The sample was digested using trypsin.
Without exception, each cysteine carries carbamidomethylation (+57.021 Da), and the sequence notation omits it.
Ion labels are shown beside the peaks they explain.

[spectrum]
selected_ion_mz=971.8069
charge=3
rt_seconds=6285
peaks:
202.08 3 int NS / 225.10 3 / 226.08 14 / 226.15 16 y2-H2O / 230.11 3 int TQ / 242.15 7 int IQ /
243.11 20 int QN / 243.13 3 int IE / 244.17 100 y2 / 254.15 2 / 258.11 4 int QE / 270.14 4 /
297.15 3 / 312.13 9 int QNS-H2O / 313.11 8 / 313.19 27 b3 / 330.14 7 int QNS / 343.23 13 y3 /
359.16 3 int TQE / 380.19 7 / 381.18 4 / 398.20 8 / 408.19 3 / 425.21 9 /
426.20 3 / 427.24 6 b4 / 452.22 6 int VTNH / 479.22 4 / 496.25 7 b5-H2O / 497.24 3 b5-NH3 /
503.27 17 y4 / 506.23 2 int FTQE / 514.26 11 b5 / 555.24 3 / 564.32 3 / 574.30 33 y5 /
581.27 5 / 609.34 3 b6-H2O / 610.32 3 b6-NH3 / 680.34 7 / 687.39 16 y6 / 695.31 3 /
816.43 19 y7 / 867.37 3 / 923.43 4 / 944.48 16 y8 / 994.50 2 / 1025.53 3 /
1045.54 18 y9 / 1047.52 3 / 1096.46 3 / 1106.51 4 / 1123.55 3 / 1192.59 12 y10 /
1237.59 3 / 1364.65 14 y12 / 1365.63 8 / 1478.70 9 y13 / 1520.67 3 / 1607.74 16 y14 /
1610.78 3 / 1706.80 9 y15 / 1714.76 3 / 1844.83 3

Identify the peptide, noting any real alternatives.
#1 AIQNSIEVTNHVENGDFTQEIACVPK - 99%

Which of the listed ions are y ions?
y2, y3, y4, y5, y6, y7, y8, y9, y10, y12, y13, y14 and y15.

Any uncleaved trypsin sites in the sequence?
No missed sites.

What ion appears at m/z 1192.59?
The annotation at m/z 1192.59 is y10, which stands for the last 10 residues (FTQEIACVPK), charge 1+.